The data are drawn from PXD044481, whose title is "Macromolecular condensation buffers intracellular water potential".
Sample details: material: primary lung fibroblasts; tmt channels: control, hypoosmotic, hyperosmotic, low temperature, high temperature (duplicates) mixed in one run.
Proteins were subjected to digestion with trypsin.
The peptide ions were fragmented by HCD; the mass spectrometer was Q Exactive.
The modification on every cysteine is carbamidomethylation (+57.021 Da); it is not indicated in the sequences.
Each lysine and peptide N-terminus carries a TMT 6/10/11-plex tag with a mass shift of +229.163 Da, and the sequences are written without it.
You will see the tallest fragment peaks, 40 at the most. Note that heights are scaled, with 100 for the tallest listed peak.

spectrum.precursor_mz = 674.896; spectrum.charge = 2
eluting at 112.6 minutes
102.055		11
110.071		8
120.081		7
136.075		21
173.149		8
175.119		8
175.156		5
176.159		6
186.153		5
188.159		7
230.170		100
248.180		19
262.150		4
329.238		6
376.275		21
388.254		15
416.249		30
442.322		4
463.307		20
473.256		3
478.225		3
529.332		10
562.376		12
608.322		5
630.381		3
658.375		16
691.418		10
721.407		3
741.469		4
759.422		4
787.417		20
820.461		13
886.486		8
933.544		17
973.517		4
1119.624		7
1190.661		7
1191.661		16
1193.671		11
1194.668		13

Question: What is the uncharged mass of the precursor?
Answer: 1347.777 Da = 2 × (m/z − 1.00728).

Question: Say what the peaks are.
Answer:
102.055 immonium E
230.170 intact tag
376.275 y1
388.254 a1
416.249 b1
463.307 y2
529.332 b2
562.376 y3
630.381 a3
658.375 b3
691.418 y4
759.422 a4
787.417 b4
820.461 y5
886.486 b5
933.544 y6
973.517 b6

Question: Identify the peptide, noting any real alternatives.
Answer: WLEEVSK, secure, 99%

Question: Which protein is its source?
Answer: Protein numb homolog (Numb, Q9QZS3), residues 445 to 451.